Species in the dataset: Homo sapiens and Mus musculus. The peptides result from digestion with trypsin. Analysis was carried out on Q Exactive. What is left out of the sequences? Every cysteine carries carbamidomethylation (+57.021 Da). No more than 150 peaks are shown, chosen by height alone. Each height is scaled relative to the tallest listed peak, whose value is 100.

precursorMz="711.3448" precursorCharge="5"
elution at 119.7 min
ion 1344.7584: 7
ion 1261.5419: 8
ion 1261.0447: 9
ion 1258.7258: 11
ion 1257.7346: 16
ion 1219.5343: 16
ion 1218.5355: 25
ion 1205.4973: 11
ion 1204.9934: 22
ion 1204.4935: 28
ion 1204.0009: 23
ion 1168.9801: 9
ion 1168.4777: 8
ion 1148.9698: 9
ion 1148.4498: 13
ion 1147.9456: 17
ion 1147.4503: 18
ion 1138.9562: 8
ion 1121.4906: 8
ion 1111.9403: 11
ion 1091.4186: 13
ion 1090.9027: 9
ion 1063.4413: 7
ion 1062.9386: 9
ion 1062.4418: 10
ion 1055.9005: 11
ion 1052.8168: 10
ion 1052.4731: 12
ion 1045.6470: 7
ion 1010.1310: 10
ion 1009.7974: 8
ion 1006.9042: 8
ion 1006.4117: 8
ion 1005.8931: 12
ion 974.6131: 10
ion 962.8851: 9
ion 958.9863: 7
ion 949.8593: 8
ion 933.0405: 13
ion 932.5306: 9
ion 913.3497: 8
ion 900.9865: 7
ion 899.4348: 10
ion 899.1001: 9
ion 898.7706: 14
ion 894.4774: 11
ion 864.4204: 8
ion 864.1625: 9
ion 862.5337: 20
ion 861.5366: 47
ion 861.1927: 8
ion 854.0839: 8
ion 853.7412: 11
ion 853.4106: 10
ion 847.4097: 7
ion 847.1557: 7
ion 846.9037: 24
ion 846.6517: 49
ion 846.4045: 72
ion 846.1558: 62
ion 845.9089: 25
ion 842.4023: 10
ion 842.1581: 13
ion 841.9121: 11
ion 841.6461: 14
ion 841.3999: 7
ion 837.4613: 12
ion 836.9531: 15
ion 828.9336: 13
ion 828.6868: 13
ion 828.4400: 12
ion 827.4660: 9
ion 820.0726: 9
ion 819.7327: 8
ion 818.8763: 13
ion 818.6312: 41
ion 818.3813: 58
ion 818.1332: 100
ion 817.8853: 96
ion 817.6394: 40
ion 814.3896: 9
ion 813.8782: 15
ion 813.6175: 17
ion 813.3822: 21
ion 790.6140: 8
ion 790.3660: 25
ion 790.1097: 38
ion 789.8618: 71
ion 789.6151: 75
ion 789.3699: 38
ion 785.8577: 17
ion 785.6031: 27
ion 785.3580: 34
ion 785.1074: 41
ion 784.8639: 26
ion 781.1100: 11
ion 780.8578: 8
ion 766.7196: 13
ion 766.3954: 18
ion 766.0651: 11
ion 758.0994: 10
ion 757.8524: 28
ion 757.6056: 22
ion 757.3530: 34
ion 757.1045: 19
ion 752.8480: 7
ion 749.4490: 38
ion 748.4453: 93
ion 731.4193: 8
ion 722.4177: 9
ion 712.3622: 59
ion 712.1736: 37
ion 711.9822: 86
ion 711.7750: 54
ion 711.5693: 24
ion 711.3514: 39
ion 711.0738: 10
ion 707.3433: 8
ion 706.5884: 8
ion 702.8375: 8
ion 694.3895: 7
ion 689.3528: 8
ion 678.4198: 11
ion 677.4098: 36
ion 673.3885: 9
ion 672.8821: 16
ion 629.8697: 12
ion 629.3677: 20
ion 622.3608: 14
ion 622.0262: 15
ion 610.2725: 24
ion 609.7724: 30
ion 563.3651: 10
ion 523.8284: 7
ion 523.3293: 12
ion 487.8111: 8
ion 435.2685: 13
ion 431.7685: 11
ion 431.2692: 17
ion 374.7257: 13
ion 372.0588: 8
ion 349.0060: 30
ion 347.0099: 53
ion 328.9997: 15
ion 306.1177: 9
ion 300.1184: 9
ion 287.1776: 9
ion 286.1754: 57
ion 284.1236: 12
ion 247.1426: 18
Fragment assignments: 435.2685 is y3+, 563.3651 is y4+, 677.4098 is y5+, 748.4453 is y6+, 374.7257 is y6++, 861.5366 is y7+, 431.2692 is y7++, 974.6131 is y8+, 487.8111 is y8++, 1045.6470 is y9+, 523.3293 is y9++, 1257.7346 is y11+, 629.3677 is y11++, 1344.7584 is y12+, 672.8821 is y12++, 722.4177 is y13++, 836.9531 is y15++, 900.9865 is y16++, 898.7706 is y23+++, 286.1754 is b3+, 731.4193 is y6-NH3+, 828.4400 is y15-NH3++, 841.3999 is b8-H2O+, 284.1236 is internal PDA, 300.1184 is internal SPD, 287.1776 is b3+ iso1, 431.7685 is y7++ iso1, 523.8284 is y9++ iso1, 629.8697 is y11++ iso1, 673.3885 is y12++ iso1, 749.4490 is y6+ iso1, 837.4613 is y15++ iso1, 862.5337 is y7+ iso1, 899.1001 is y23+++ iso1, 899.4348 is y23+++ iso2
Assignment: TALLESDEHTCPTCHQNDVSPDALIANKFLR (99%)
PTMs: only the fixed ones
Calculated mass: 3551.6773 Da
Backbone bonds with an ion: 14 of 30
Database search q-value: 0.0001
Measured neutral mass: 3551.688 Da